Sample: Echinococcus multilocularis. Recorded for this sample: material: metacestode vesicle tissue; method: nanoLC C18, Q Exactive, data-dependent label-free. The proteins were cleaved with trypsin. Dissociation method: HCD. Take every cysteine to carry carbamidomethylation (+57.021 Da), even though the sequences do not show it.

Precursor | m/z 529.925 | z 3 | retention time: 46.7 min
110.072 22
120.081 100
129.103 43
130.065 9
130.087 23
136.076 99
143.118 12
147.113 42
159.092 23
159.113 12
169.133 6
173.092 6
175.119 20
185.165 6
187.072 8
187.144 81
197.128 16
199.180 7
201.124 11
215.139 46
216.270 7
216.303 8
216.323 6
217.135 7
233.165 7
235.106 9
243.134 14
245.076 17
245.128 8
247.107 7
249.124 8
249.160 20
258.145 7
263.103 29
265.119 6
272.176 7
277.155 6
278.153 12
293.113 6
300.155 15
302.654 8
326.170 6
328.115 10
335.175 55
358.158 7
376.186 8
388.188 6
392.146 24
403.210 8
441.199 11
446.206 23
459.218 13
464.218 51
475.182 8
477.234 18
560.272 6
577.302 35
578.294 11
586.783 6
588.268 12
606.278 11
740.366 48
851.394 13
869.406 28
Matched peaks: imm(F) (120.08), imm(Y) (136.08), a2 (187.14), y3 (335.18), y4 (464.22), y6 (740.37), b2 (215.14), y1-H2O (129.10), y1 (147.11), y5 (577.30), int. FD (263.10), y7 (869.41), int. FDE (392.15), y4-H2O (446.21), y1-NH3 (130.09), int. YI-CO (249.16), b4 (477.23), int. DE (245.08), b2-H2O (197.13), int. IEG (300.16), int. EI (243.13), y7-H2O (851.39), y2 (278.15), b5-H2O (588.27), b5 (606.28), int. FD-CO (235.11), int. EG (187.07), int. LFD (376.19), int. DEI (358.16), int. YI (277.16), int. EY-CO (265.12), int. EY (293.11), y5-NH3 (560.27)
Call: TLFDEIEYIEGMK
Confidence in the match: 99%
Modified residues: none | Calculated mass: 1586.7538 Da | Backbone bonds with an ion: 10 of 12 | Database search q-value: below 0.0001 | Protein match: Heat shock protein 60 (EmuJ_001190900, A0A068XUP7) | Species: Echinococcus multilocularis | Observed mass: 1586.753 Da | Order not fixed by the main ion series: T1-L2, F3-D4